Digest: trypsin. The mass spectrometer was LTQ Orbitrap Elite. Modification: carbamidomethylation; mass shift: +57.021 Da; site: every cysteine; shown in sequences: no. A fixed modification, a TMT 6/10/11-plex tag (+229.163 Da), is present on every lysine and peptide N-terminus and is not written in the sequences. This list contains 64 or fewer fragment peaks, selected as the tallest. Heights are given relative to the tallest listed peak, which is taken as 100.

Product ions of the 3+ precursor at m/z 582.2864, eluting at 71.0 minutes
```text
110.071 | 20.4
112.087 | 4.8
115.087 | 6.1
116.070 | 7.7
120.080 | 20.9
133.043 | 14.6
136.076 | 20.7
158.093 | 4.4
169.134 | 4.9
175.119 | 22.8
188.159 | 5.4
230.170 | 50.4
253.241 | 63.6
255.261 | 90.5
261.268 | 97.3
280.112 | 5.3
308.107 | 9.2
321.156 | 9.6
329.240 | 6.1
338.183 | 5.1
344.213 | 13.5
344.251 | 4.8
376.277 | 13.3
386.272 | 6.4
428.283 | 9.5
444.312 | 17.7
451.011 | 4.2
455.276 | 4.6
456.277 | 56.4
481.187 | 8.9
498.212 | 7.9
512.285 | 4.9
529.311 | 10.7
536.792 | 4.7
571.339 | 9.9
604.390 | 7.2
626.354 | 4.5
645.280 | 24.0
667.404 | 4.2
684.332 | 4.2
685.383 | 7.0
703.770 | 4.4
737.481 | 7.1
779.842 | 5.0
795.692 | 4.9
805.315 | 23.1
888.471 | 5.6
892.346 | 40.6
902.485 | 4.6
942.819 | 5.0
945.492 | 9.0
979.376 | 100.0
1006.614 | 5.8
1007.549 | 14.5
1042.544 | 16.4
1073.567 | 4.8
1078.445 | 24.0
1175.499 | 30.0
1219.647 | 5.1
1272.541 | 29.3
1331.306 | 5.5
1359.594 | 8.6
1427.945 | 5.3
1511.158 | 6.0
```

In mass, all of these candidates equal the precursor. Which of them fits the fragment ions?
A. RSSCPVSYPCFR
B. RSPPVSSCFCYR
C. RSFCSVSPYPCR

Final answer: B, RSPPVSSCFCYR.

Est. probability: 0.99
Peak identities:
y1 +R	175.119
y2 +Y	338.183
y3 +C	498.212
y4 +F	645.280
y5 +C	805.315
y6 +S	892.346
y7 +S	979.376
y8 +V	1078.445
y9 +P	1175.499
y10 +P	1272.541
y11 +S	1359.594
b1 +R	386.272
b4 +SPP	667.404
y1-NH3	158.093
y2-NH3	321.156
y3-NH3	481.187
b2-NH3	456.277
int CF-CO	280.112
int CF	308.107
imm R-NH3	112.087
imm F	120.080
imm C(cam)	133.043
imm Y	136.076
whole tag	230.170